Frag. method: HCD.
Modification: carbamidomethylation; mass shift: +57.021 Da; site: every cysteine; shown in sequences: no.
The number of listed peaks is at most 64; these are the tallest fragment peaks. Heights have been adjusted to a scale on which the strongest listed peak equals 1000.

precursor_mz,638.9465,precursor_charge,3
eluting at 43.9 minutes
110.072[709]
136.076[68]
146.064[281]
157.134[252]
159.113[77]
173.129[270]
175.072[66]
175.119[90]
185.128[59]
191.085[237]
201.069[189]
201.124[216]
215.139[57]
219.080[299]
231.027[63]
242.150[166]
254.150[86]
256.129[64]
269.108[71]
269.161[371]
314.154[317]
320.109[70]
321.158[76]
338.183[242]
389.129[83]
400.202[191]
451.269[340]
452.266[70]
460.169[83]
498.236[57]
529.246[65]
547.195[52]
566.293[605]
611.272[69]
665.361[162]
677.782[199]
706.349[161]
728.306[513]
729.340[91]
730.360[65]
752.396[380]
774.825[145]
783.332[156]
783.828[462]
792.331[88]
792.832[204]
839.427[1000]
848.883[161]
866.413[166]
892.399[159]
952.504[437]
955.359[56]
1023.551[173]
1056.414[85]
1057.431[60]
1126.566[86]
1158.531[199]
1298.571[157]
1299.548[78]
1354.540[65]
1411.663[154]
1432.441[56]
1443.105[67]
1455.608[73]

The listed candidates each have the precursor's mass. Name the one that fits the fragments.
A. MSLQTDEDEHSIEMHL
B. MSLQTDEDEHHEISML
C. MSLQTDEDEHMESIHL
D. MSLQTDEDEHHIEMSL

Option A: MSLQTDEDEHSIEMHL.

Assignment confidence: confident
Marked peaks:
  110.072 H immonium
  728.306 y12++
  783.828 y13-NH3++
  269.161 y2+
  314.154 b3-H2O+
  219.080 b2+
  338.183 int HSI
  191.085 a2+
  677.782 y11++
  400.202 y3+
  201.069 b2-H2O+
  866.413 y7+
  848.883 y14++
  892.399 y15++
  783.332 y13-H2O++
  792.331 y13++
  1455.608 y12+
  611.272 y10-H2O++
  1354.540 y11+
  529.246 y4+
  498.236 y8++